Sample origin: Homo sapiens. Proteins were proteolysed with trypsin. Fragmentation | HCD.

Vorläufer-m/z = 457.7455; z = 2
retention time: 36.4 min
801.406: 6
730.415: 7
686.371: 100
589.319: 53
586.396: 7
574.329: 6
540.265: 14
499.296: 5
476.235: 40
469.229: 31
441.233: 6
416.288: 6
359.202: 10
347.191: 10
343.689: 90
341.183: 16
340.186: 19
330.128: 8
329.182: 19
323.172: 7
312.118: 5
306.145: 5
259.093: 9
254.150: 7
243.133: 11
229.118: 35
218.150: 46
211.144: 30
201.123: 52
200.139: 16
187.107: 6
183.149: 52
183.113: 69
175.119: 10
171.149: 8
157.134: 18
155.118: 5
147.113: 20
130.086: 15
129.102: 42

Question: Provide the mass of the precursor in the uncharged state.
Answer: The neutral mass is 913.476 Da, from (m/z − 1.00728) × 2.

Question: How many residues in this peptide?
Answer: Length: 8 residues.

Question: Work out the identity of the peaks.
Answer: 147.113 [y1], 218.150 [y2], 347.191 [y3], 476.235 [y4], 589.319 [y5], 686.371 [y6], 343.689 [y6²⁺], 801.406 [y7], 229.118 [b2], 129.102 [y1-H2O], 130.086 [y1-NH3], 200.139 [y2-H2O], 329.182 [y3-H2O], 201.123 [a2], 183.149 [int(PL-CO)], 211.144 [int(PL)], 243.133 [int(LE)], 259.093 [int(EQ[+0.9840])], 312.118 [int(EQ[+0.9840]A-H2O)], 330.128 [int(EQ[+0.9840]A)], 340.186 [int(PLE)], 469.229 [int(PLEQ[+0.9840])], 540.265 [int(PLEQ[+0.9840]A)]

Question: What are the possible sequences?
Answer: LDPLEQ[+0.9840]AK
How sure: 0.99
Alternatives: none in contention

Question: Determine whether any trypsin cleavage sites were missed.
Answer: Missed cleavages: none.

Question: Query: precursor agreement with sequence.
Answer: Calculation gives m/z 457.7451, hence an error of +0.9 ppm.